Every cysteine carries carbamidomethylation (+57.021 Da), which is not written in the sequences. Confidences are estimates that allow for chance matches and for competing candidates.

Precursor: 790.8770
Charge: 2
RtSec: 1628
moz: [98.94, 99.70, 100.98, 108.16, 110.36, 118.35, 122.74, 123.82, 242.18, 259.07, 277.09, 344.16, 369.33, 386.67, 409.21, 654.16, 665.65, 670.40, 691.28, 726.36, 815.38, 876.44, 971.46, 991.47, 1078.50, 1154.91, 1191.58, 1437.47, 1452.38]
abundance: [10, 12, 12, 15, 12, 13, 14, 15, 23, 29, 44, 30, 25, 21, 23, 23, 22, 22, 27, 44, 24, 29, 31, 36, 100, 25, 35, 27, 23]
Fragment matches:
876.44,y7
991.47,y8
1078.50,y9
1191.58,y10
726.36,y12++
277.09,b2
259.07,b2-H2O
Call: EM[+15.9949]ILSDTVEDREK
Conf.: 99%
PTMs: oxidation on M2 | Formula: C64H109N17O27S | Calculated monoisotopic mass: 1579.7400 Da | Precursor error: -0.3 ppm | Bonds covered: 6 of 12 | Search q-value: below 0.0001 | Neutral mass: 1579.739 Da

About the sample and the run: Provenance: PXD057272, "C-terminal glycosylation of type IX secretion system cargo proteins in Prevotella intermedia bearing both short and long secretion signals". Species: Prevotella intermedia ATCC 25611 = DSM 20706. Sample conditions: strain: ATCC 25611; medium: brain-heart infusion and tryptic soy broth with hemin, vitamin K and cysteine; time: 24 h growth. The proteins were cleaved with trypsin. Spectra were acquired on Orbitrap Fusion Lumos.